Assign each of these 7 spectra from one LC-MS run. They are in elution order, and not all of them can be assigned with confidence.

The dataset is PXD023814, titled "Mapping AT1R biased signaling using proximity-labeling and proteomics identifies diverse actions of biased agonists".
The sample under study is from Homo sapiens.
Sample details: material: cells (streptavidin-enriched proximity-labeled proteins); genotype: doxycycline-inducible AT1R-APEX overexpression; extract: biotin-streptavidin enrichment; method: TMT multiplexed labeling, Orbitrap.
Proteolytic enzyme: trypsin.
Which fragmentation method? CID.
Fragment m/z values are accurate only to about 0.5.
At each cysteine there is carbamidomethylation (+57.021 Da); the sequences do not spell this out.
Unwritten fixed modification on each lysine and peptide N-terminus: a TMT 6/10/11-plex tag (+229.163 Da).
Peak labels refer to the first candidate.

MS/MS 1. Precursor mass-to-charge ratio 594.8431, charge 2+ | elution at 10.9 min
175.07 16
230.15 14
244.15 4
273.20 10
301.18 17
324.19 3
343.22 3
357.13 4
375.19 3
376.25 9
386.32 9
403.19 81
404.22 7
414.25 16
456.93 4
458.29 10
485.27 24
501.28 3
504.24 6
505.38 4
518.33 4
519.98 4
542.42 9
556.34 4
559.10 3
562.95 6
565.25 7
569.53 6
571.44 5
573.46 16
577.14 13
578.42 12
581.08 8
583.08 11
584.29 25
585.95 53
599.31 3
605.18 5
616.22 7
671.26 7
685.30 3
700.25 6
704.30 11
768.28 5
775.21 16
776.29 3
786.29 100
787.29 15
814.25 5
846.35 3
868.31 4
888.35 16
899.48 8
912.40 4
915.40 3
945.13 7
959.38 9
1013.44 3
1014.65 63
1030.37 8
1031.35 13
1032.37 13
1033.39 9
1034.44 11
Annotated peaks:
y1 +R: 175.07
y3 +LN[+0.9840]: 403.19
y4 +D: 518.33
y5 +S: 605.18
y6 +V: 704.30
y7 +A: 775.21
y8 +L: 888.35
b1 +A: 301.18
b2 +L: 414.25
b3 +A: 485.27
b4 +V: 584.29
b5 +S: 671.26
b6 +D: 786.29
b7 +L: 899.48
b8 +N[+0.9840]: 1014.65
a1: 273.20
a2: 386.32
a4: 556.34
p-H2O^2: 585.95
y3 iso1: 404.22
y7 iso1: 776.29
b6 iso1: 787.29
Best hit: ALAVSDLN[+0.9840]R
Reliability: 0.99
Modified residues: deamidation on N8 | Cleavages seen: 8 of 8 | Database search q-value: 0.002 | Protein's organism: Homo sapiens

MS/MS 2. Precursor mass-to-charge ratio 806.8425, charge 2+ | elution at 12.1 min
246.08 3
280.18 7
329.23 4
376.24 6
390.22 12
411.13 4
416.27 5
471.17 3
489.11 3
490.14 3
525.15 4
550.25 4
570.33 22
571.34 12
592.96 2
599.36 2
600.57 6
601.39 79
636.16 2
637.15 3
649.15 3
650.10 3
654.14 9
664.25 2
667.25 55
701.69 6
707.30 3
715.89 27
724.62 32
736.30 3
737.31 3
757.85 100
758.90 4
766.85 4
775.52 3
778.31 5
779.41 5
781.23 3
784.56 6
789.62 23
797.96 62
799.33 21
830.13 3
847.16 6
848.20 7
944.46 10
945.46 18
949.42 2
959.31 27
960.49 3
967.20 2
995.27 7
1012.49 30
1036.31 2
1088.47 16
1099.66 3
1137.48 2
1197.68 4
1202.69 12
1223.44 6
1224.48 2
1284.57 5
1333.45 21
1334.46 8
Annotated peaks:
y2 +NF: 280.18
y3 +M: 411.13
y4 +N: 525.15
y5 +E: 654.14
y8 +PTC: 1012.49
y10 +PN: 1223.44
b1 +C: 390.22
b3 +PN: 601.39
b5 +PT: 799.33
b6 +C: 959.31
b7 +E: 1088.47
b8 +N: 1202.69
b9 +M: 1333.45
y5-H2O: 636.16
y5-NH3: 637.15
p-H2O^2: 797.96
b6 iso1: 960.49
y10 iso1: 1224.48
b9 iso1: 1334.46
Best hit: CPNPTCENMNF
Reliability: 0.99
Modified residues: only the fixed ones | Cleavages seen: 7 of 10 | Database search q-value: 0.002 | Protein's organism: Homo sapiens | Specificity: one end was not made by the enzyme

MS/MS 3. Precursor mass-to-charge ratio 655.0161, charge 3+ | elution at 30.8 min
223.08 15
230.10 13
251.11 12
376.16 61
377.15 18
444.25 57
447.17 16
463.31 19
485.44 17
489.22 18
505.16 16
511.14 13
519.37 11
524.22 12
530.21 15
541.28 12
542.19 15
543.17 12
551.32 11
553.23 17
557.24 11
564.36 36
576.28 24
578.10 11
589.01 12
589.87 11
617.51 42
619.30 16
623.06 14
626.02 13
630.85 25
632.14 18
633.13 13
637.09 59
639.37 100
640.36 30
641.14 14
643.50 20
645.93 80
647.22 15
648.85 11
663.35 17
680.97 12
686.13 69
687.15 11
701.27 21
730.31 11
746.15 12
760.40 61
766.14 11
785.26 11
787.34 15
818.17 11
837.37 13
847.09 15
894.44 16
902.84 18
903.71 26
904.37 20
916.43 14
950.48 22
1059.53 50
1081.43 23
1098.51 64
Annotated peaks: no ion series assigned
Best hit: unidentified

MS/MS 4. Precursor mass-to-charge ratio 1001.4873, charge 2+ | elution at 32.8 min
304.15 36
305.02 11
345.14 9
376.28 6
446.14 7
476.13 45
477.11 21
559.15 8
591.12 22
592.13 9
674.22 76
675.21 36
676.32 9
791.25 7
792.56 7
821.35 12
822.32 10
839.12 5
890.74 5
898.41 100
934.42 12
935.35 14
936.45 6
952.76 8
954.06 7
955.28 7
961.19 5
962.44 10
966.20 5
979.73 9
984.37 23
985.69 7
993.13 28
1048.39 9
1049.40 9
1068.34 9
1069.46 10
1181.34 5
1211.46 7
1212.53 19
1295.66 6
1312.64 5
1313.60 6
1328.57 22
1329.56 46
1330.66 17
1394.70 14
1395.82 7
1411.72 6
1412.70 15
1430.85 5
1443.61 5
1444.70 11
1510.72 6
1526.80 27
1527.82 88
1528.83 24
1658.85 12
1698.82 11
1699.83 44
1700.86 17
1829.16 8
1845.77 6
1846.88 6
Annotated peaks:
y2 +ER: 304.15
y4 +GD: 476.13
y5 +N[+0.9840]: 591.12
y7 +TV: 791.25
y9 +NY: 1068.34
y10 +L: 1181.34
y11 +F: 1328.57
y12 +D: 1443.61
b1 +D: 345.14
b2 +T: 446.14
b3 +I: 559.15
b4 +D: 674.22
b5 +F: 821.35
b6 +L: 934.42
b7 +N: 1048.39
b8 +Y: 1211.46
b9 +T: 1312.64
b10 +V: 1411.72
b11 +N[+0.9840]: 1526.80
b13 +GD: 1698.82
b9-NH3: 1295.66
b10-NH3: 1394.70
y5 iso1: 592.13
b4 iso1: 675.21
b10-NH3 iso1: 1395.82
Best hit: DTIDFLNYTVN[+0.9840]GDER
Reliability: 0.95
Modified residues: deamidation on N11 | Cleavages seen: 12 of 14 | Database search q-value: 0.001 | Protein's organism: Homo sapiens

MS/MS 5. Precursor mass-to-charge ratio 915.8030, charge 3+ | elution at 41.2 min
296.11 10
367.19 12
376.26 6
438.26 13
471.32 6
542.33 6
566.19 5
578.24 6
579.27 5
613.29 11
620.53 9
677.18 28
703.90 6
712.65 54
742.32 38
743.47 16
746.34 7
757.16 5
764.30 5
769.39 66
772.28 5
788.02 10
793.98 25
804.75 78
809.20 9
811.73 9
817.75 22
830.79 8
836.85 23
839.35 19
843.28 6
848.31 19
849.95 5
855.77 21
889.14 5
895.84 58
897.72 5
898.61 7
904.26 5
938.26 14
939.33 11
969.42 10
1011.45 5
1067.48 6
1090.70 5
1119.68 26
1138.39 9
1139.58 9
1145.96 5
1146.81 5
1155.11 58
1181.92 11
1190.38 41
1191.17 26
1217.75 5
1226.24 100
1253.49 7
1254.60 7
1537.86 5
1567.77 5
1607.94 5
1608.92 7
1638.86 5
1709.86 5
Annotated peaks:
y3 +GGY: 296.11
y4 +A: 367.19
y5 +A: 438.26
y7 +GA: 566.19
y9 +DQ: 809.20
y10 +E: 938.26
y12 +SI: 1138.39
b3 +GLA: 471.32
b4 +A: 542.33
b5 +A: 613.29
b6 +E: 742.32
b7 +P: 839.35
b9 +TA: 1011.45
b12^2 +NGG: 620.53
b14^2 +LA: 712.65
b15^2 +L: 769.39
b16 +A: 1607.94
b16^2: 804.75
b17^2 +S: 848.31
b19^2 +IE: 969.42
b21^2 +DQ: 1090.70
b24^2 +GAA: 1190.38
y8-NH3: 677.18
b6 iso1: 743.47
Best hit: GLAAAEPTANGGLALASIEDQGAAAGGY
Reliability: 0.90
Modified residues: only the fixed ones | Cleavages seen: 17 of 27 | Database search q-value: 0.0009 | Protein's organism: Homo sapiens | Specificity: one end was not made by the enzyme

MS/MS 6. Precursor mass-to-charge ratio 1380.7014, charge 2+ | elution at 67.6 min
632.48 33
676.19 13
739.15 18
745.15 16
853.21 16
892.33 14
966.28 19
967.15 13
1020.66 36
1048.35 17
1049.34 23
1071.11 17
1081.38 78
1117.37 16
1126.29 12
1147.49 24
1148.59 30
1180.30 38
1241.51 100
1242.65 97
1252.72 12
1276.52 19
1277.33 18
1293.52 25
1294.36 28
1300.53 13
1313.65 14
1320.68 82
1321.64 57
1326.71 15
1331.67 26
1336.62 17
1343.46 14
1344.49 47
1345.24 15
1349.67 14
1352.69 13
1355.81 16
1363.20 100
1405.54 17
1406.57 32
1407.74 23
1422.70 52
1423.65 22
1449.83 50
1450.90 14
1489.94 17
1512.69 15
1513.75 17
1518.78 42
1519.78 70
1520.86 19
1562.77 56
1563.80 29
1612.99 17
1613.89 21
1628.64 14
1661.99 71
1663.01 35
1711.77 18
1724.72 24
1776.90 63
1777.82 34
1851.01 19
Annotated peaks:
y11: 1241.51
y14 +EEL: 1612.99
y15 +V: 1711.77
b3 +WME: 676.19
b6 +VCL: 1048.35
b7 +V: 1147.49
b8 +E: 1276.52
b9 +E: 1405.54
b10 +L: 1518.78
y12-H2O: 1336.62
y11 iso1: 1242.65
b8 iso1: 1277.33
y14 iso1: 1613.89
Best hit: WMEVCLVEELPPTTELEEGLR as its M+1 isotope
Reliability: 0.75

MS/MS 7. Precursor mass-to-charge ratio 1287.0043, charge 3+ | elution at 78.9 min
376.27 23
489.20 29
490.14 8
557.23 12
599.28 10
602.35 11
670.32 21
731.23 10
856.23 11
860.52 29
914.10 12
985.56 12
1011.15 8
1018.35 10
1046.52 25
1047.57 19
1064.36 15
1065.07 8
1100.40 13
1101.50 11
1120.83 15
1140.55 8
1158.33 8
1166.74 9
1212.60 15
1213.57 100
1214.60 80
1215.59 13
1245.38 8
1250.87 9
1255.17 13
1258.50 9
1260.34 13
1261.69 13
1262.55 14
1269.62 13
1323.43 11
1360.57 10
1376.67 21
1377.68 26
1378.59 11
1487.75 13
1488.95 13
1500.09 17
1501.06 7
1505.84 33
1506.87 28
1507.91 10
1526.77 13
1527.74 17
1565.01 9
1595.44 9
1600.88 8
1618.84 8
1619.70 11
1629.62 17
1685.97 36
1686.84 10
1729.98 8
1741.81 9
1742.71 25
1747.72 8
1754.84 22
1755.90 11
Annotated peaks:
y1 +K: 376.27
y2 +L: 489.20
y3 +I: 602.35
y4 +E: 731.23
y5 +E: 860.52
y6 +W: 1046.52
y8 +SQ: 1261.69
y9 +D: 1376.67
y10 +E: 1505.84
y11 +I: 1618.84
y17^2: 1166.74
y20^2 +PSE: 1323.43
b3 +LTI: 557.23
b4 +I: 670.32
b7 +GEE: 985.56
b8 +D: 1100.40
b9 +L: 1213.57
b12 +PSE: 1526.77
b14 +EV: 1754.84
b17^2 +DQE: 1064.36
b18^2 +L: 1120.83
b24^2: 1500.09
b28^2: 1741.81
y10-H2O: 1487.75
b26-H2O^2: 1619.70
y2 iso1: 490.14
y6 iso1: 1047.57
b8 iso1: 1101.50
b9 iso1: 1214.60
y10 iso1: 1506.87
b14 iso1: 1755.90
Best hit: LTIIGEEDLPSEEVDQELIEDSQWEEILK as its M+1 isotope
Reliability: 0.90
Modified residues: only the fixed ones | Cleavages seen: 18 of 28 | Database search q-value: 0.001 | Protein's organism: Homo sapiens